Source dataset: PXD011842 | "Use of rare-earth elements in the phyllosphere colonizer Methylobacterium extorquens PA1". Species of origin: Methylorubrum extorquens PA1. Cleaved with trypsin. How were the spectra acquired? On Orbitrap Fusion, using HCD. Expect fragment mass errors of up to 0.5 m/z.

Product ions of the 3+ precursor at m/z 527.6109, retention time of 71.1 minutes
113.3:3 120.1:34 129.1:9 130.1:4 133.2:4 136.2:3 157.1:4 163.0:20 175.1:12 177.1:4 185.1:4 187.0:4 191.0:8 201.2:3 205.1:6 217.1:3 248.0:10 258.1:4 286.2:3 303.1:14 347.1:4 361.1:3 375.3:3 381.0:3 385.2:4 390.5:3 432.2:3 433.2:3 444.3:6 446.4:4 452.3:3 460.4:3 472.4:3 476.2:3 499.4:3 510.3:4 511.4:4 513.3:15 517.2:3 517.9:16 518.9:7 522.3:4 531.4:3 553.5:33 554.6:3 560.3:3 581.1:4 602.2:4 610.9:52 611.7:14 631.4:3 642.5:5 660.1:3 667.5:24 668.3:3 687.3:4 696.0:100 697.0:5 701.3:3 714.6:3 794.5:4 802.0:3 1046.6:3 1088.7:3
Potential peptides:
#1 (carb)-FGLDAFRAEVEKR | 90%
Precursor mass error: +0.1 ppm | Intensity explained: 67% | Bond coverage: 10 of 12 | From protein: Sulfite reductase [NADPH] hemoprotein beta-component (cysI, A9W4X6) | Species: Methylorubrum extorquens | Precursor neutral mass: 1579.811 Da
Matched peaks:
696.0 → y12²⁺
610.9 → y10²⁺
120.1 → immonium F
553.5 → y9²⁺
667.5 → y11²⁺
163.0 → a1
517.9 → y8²⁺
513.3 → y4-H2O
303.1 → y2
175.1 → y1
248.0 → b2
191.0 → b1
444.3 → y7²⁺
286.2 → y2-NH3
476.2 → b4
432.2 → y3
531.4 → y4
361.1 → b3